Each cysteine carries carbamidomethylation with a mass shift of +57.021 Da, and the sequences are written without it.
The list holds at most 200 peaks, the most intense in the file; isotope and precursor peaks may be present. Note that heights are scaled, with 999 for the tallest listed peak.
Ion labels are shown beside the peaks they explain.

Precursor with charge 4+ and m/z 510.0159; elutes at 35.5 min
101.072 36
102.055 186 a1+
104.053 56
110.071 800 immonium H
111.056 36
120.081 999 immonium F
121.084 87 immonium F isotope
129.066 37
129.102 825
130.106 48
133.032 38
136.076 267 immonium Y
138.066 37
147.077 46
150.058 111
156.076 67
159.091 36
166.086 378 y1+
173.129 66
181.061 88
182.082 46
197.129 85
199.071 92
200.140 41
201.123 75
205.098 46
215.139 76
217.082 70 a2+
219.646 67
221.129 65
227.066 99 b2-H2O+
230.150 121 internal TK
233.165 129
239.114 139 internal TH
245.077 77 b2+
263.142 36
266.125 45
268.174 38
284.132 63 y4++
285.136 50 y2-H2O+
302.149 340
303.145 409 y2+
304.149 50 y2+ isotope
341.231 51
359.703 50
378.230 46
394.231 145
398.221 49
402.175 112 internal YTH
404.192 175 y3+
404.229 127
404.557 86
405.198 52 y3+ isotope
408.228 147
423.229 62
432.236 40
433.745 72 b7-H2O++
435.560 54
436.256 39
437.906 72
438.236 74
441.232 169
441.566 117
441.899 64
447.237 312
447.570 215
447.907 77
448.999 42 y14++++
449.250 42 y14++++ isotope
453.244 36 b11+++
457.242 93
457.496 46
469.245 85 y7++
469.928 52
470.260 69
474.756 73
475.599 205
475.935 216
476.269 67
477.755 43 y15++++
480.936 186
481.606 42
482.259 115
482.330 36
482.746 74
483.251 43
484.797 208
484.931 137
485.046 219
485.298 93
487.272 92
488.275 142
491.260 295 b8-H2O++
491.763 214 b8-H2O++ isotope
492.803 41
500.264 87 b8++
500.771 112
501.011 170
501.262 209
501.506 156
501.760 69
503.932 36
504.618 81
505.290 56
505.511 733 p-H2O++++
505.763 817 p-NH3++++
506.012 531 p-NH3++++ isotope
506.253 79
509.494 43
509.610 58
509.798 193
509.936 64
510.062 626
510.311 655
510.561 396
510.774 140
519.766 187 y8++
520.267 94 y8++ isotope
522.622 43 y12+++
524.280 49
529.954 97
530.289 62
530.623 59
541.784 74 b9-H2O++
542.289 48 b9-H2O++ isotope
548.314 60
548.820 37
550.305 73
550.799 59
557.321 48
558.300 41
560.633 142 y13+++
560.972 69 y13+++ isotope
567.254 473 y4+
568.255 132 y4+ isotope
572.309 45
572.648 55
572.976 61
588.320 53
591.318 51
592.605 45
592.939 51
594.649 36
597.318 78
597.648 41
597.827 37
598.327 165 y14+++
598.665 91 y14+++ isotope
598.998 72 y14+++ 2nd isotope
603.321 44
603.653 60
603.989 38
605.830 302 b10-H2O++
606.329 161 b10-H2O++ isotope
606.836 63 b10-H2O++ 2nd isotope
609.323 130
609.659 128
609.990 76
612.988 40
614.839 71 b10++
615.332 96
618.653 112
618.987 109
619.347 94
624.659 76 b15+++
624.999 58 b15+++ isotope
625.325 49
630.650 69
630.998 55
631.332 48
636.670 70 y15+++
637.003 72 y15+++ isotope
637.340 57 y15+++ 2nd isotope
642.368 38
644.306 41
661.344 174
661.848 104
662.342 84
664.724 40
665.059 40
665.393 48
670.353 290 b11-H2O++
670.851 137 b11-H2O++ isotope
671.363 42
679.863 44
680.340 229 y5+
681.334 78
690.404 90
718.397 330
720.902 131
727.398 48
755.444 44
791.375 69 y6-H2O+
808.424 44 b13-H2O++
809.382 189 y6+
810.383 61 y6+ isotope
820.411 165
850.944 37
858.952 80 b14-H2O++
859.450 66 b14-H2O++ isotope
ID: EDLNKRKDTKEIYTHF (0.99)
Theoretical neutral mass: 2036.0327 Da | Error: +0.9 ppm | Share of listed intensity explained: 44% | Bonds covered: 12 of 15 | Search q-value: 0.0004 | Residues whose order the peaks leave open: K5-D8

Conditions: Material from Homo sapiens was analysed. Conditions of this sample: material: prefrontal cortex, sarkosyl-insoluble filament extract; clinical group: FTLD-TDP type C; extract: sarkosyl-insoluble, chymotrypsin digest; fraction: 3. The proteins underwent chymotrypsin digestion. The mass spectrometer used was Q Exactive Plus, with HCD as the fragmentation method.